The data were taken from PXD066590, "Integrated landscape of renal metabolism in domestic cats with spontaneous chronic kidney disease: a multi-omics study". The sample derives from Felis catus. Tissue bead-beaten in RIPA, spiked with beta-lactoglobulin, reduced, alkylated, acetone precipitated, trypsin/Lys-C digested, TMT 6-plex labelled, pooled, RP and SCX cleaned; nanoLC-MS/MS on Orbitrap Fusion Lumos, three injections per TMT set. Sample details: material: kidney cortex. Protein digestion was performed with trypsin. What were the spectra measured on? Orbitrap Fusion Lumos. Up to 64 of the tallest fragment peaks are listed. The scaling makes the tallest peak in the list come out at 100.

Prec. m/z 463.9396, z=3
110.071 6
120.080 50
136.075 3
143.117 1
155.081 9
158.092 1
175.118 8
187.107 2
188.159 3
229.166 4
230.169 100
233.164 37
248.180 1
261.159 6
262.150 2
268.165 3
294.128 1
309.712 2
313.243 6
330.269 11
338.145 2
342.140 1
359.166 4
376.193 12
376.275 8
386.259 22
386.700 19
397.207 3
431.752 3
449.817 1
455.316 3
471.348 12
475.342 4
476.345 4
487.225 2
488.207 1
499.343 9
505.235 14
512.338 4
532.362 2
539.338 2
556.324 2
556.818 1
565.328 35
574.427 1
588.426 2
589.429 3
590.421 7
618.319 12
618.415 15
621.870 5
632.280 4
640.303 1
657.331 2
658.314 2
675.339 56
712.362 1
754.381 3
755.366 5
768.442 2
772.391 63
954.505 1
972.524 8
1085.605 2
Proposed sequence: FLK[+229.1629]PGLENSR
How sure: 0.99
Mods: a TMT 6/10/11-plex tag on K3; Theoretical neutral mass: 1388.7979 Da; Matched intensity: 80%; Bond coverage: 9 of 9; Observed mass: 1388.797 Da
Fragment ions:
y1+: 175.118
y2+: 262.150
y3+: 376.193
y4+: 505.235
y5+: 618.319
y6+: 675.339
y7+: 772.391
y7++: 386.700
y8++: 565.328
y9++: 621.870
b2+: 261.159
b3+: 618.415
b3++: 309.712
y1-NH3+: 158.092
y3-NH3+: 359.166
y4-H2O+: 487.225
y4-NH3+: 488.207
y6-H2O+: 657.331
y6-NH3+: 658.314
y7-H2O+: 754.381
y7-NH3+: 755.366
y8-NH3++: 556.818
b8-NH3++: 556.324
a2+: 233.164
a3+: 590.421
internal PG: 155.081
internal PGL: 268.165
internal PGLE: 397.207
internal K[+229.1629]P: 455.316
internal LK[+229.1629]: 471.348
internal K[+229.1629]PG: 512.338
immonium F: 120.080
tag ion: 230.169